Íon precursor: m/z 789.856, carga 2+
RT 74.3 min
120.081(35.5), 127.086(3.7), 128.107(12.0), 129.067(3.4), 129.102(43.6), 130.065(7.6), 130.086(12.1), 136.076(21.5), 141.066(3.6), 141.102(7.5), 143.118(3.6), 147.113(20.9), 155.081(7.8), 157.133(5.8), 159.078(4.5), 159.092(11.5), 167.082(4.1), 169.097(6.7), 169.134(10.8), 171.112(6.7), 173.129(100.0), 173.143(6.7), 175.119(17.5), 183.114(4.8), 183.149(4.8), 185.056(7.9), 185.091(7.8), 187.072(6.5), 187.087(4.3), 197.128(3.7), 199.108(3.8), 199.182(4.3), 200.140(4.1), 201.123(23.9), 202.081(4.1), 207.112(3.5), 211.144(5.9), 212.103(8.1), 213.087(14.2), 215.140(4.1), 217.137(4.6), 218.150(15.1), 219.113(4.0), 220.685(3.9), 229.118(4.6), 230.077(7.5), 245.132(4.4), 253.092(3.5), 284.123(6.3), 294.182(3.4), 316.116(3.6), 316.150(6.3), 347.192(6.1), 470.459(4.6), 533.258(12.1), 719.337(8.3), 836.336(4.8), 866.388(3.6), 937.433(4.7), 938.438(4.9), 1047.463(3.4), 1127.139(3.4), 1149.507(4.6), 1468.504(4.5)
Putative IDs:
- SIDNPDAFWGEEAK [near certain]
Elemental formula: C70H99N17O25
Theoretical neutral mass: 1577.6998 Da
Explained intensity: 64%
Cleavages seen: 9 of 13
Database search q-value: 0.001
Observed mass: 1577.697 Da
Stretches of unproven order: S1-I2, P5-D6, A7-F8, G10-E11
Ion assignments: F immonium at 120.081; y1-H2O at 129.102; y1-NH3 at 130.086; y1 at 147.113; W immonium at 159.092; a2 at 173.129; b2-H2O at 183.114; int(PD-CO) at 185.091; int(DA) at 187.072; y2-H2O at 200.140; b2 at 201.123; int(DN-CO) at 202.081; int(NP) at 212.103; int(PD) at 213.087; y2 at 218.150; int(AF) at 219.113; int(ID) at 229.118; int(DN) at 230.077; int(PDA) at 284.123; int(GEE) at 316.116; b3 at 316.150; y3 at 347.192; y5 at 533.258; y6 at 719.337; y8 at 937.433; y8 iso1 at 938.438; y10 at 1149.507

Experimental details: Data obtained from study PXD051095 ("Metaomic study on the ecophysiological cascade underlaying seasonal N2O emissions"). Digestion: trypsin. Tandem mass spectra were obtained on Q Exactive Plus by means of HCD fragmentation.